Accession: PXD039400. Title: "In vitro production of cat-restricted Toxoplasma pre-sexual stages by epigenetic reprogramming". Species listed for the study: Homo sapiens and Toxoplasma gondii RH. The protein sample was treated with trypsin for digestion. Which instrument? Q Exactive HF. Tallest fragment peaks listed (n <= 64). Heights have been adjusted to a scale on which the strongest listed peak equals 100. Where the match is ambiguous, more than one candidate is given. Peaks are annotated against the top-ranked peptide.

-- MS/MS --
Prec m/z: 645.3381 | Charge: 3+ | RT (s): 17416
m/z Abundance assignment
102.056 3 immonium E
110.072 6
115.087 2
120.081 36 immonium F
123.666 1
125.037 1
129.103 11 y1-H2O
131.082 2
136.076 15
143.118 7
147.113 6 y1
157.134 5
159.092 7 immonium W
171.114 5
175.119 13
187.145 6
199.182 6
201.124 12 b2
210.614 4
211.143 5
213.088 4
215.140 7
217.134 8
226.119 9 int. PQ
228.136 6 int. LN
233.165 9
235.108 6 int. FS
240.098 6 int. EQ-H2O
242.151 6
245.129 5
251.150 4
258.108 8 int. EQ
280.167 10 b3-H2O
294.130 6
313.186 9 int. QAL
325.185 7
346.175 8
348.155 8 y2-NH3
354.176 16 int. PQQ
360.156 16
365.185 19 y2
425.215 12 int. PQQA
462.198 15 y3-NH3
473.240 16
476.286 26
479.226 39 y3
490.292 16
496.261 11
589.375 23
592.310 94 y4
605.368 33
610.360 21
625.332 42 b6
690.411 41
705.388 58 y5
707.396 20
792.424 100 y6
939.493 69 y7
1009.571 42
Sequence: LSPQQALEQFSLLNW(diox)K [fairly confident]
Modifications: dioxidation on W15; Elemental formula: C88H136N22O27; Error: -1.1 ppm; Intensity explained: 60%; Cleavages seen: 9 of 15; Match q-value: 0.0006; Observed mass: 1932.992 Da